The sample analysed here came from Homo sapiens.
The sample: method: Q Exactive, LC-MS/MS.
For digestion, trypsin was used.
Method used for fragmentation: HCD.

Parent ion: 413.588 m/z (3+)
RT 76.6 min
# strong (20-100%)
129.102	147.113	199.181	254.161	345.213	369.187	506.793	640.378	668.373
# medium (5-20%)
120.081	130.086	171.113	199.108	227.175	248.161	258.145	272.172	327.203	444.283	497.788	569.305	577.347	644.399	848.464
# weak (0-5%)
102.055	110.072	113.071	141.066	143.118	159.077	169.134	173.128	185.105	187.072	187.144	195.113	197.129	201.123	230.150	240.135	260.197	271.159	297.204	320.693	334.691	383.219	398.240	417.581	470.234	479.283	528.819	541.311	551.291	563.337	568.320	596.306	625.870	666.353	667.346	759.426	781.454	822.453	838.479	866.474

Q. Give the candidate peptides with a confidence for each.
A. LIPRN(deam)TVVPTK
Confidence: firm, 99%

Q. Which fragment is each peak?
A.
147.113	y1
248.161	y2
345.213	y3
444.283	y4
644.399	y6
759.426	y7
506.793	y9^2+
563.337	y10^2+
227.175	b2
398.240	b7^2+
129.102	y1-H2O
130.086	y1-NH3
230.150	y2-H2O
327.203	y3-H2O
497.788	y9-H2O^2+
577.347	b5-H2O
199.181	a2
169.134	internal-VP-CO
171.113	internal-PT-CO
173.128	internal-TV-CO
197.129	internal-VP
199.108	internal-PT
201.123	internal-TV
254.161	internal-PR
369.187	internal-PRN(deam)
470.234	internal-PRN(deam)T
569.305	internal-PRN(deam)TV
668.373	internal-PRN(deam)TVV

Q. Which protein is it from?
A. Endoplasmic reticulum chaperone BiP (HSPA5, P11021), residues 436 to 446.